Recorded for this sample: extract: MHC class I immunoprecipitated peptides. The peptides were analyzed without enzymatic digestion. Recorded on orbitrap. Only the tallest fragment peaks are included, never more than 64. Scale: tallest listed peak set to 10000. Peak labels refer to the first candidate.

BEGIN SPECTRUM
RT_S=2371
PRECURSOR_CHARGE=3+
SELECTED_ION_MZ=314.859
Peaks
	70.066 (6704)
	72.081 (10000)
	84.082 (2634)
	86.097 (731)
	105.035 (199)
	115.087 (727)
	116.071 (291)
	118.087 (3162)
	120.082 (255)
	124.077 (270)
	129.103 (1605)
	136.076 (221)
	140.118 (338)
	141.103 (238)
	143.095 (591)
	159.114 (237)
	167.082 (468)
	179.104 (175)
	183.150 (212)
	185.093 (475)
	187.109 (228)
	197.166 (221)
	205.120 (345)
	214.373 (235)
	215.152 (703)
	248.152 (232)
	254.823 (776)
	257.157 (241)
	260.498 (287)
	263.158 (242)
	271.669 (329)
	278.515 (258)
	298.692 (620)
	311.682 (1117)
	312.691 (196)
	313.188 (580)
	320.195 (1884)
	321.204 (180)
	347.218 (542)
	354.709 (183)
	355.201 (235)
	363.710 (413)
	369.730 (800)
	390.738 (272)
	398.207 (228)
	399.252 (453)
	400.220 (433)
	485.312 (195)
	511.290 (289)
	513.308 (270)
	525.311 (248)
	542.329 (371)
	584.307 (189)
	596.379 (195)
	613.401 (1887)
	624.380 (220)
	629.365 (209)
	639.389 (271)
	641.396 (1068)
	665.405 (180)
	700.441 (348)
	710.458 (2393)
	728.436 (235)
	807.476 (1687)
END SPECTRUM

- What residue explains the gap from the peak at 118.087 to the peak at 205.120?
  The gap equals 87.033 and corresponds to serine (S), which has a residue mass of 87.032.

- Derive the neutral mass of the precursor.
  941.555 Da, from (m/z − 1.00728) × 3.

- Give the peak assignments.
  y1 +V at 118.09 | y2 +S at 205.12 | b5 at 542.33 | b5++ at 271.67 | b6 +V at 641.40 | b6++ at 321.20 | b7++ +P at 369.73 | y2-H2O at 187.11 | b5-NH3 at 525.31 | b5-NH3++ at 263.16 | b6-NH3 at 624.38 | b6-NH3++ at 312.69 | b8-H2O at 807.48 | a6 at 613.40 | internal PS-H2O at 167.08 | internal PS at 185.09 | internal KGDV at 400.22 | P immonium at 70.07 | V immonium at 72.08 | K-NH3 immonium at 84.08 | L/I immonium at 86.10

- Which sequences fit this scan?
  KIKGDVPSV - probable, 90%

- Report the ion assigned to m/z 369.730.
  Assignment for m/z 369.730: b7++, i.e. the first 7 residues (KIKGDVP), charge 2+.

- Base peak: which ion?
  m/z 72.081 = V immonium; the immonium ion of valine.

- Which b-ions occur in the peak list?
  b5, b6 and b7.

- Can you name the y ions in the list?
  y1 and y2.